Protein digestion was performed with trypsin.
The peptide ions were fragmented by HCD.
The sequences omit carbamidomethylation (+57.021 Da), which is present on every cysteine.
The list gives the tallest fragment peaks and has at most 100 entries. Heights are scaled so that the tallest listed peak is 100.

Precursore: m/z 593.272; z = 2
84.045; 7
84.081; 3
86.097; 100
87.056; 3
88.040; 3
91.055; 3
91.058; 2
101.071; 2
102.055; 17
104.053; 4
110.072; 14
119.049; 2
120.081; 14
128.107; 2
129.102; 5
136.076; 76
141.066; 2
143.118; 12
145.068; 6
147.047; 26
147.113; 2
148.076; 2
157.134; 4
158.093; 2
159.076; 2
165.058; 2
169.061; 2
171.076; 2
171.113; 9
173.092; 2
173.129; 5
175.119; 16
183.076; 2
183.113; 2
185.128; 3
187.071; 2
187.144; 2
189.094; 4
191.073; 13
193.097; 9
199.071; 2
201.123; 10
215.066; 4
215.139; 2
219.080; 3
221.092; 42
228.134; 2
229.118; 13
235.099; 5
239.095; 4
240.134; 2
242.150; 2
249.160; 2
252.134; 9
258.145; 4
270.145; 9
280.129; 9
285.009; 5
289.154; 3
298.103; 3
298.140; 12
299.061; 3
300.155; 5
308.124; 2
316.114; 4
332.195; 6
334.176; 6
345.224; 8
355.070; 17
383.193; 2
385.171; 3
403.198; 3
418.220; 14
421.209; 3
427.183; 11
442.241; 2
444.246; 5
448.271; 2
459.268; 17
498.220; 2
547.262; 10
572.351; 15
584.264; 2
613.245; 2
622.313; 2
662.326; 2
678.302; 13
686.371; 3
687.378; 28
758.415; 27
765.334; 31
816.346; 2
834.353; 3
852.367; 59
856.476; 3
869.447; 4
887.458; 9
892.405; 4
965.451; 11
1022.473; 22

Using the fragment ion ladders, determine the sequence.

The precursor is at m/z 593.272, its charge is 2+, and its neutral mass is 1184.529 Da.

Beginning at water plus a proton (19.018), read the y ions from the C-terminus:
y1 175.119: +156.101 = R
y3 418.220: +243.101 = maybe D + Q, or E + N, or G + W; order not shown
y4 547.262: +129.042 = maybe E
y5 678.302: +131.040 = M
y6 765.334: +87.032 = S
y7 852.367: +87.033 = S
y8 965.451: +113.084 = L/I
y9 1022.473: +57.022 = G
Subtract the last y ion from the whole peptide (MH+): 163.06 = Y

b series | from N-terminus | start H+ (1.007):
b2 221.092: +220.085 = maybe G + Y; order not shown
b3 334.176: +113.084 = L/I
b4 421.209: +87.033 = S

Sequence with mass gaps: YGLSSM<129.042><243.101>R. Read L as L or I.

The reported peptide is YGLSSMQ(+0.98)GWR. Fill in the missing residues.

129.042 Da is Q(+0.98), whose residues add up to 129.043.
243.101 Da is GW, whose residues add up to 243.101.
The peptide's calculated mass is 1184.528 Da.

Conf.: 0.99
Identified fragments:
* 86.097 = immonium L/I
* 104.053 = immonium M
* 136.076 = immonium Y
* 143.118 = int(GL-CO)
* 158.093 = y_1-NH3+
* 159.076 = int(Q(+0.98)G-CO)
* 171.113 = int(GL)
* 173.129 = int(LS-CO)
* 175.119 = y_1+
* 183.113 = int(LS-H2O)
* 187.071 = int(Q(+0.98)G)
* 193.097 = a_2+
* 201.123 = int(LS)
* 219.080 = int(SM)
* 221.092 = b_2+
* 240.134 = int(GLS-H2O)
* 258.145 = int(GLS)
* 334.176 = b_3+
* 403.198 = b_4-H2O+
* 418.220 = y_3+
* 421.209 = b_4+
* 547.262 = y_4+
* 584.264 = p-H2O++
* 678.302 = y_5+
* 765.334 = y_6+
* 834.353 = y_7-H2O+
* 852.367 = y_7+
* 965.451 = y_8+
* 1022.473 = y_9+